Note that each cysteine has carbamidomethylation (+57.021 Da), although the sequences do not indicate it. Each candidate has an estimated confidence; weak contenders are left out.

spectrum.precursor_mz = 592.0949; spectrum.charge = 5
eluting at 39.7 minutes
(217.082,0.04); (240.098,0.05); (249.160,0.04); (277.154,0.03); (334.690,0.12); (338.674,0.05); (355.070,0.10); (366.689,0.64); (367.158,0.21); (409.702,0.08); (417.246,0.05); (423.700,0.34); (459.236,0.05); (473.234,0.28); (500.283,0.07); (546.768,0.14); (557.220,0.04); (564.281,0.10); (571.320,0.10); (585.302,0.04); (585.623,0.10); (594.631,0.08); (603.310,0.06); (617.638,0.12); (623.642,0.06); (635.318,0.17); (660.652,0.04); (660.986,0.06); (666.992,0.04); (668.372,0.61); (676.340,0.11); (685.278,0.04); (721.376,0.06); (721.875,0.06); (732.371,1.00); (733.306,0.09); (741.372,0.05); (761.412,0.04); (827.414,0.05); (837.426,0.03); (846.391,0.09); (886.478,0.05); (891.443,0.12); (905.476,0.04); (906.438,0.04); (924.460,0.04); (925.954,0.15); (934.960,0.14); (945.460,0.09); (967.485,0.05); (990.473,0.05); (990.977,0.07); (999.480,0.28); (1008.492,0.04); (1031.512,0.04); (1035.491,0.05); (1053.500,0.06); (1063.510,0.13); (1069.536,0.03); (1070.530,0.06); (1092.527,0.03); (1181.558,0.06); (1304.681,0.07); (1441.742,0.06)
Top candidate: M[Oxidation]RHYEIVFIVHPDQSEQVPAM[Oxidation]IER [confident]
Modified residues: oxidation on M1 and oxidation on M21 | Elemental formula: C130H202N36O39S2 | Calculated mass: 2955.4371 Da | Precursor error: +0.3 ppm | Bonds covered: 16 of 23 | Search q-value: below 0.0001 | From protein: Small ribosomal subunit protein bS6 (rpsF, Q0K9E5) | Protein's organism: Cupriavidus necator | Precursor neutral mass: 2955.438 Da | Residues whose order the peaks leave open: M1-E5, P12-D13, I22-R24
Peak annotations: 417.246 is y3 | 564.281 is y4 | 635.318 is y5 | 732.371 is y6 | 366.689 is y6 2+ | 733.306 is b5 | 367.158 is b5 2+ | 846.391 is b6 | 423.700 is b6 2+ | 945.460 is b7 | 473.234 is b7 2+ | 1092.527 is b8 | 546.768 is b8 2+ | 603.310 is b9 2+ | 1304.681 is b10 | 1441.742 is b11 | 721.376 is b11 2+ | 827.414 is b13 2+ | 891.443 is b14 2+ | 594.631 is b14 3+ | 934.960 is b15 2+ | 623.642 is b15 3+ | 999.480 is b16 2+ | 1063.510 is b17 2+ | 500.283 is y4-CH4SO | 571.320 is y5-CH4SO | 668.372 is y6-CH4SO | 334.690 is y6-CH4SO 2+ | 1070.530 is y9-H2O | 924.460 is y16-NH3 2+ | 925.954 is b15-H2O 2+ | 990.473 is b16-H2O 2+ | 217.082 is internal SE | 557.220 is internal PDQSE | 685.278 is internal PDQSEQ | 721.875 is b11 2+ iso1 | 990.977 is b16-H2O 2+ iso1

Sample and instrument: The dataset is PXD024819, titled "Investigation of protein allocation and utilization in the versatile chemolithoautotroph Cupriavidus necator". This sample is of Cupriavidus necator H16 origin. Experimental condition: strain: H16 (DSM 428); genome: GCA_000009285.2; material: whole cells; setting: chemostat steady state; medium: minimal medium, ammonium limitation (fructose carbon source); dilution rate: 0.20 per hour. Digestion: trypsin. The fragmentation method was HCD, and the measurements were made on Q Exactive HF.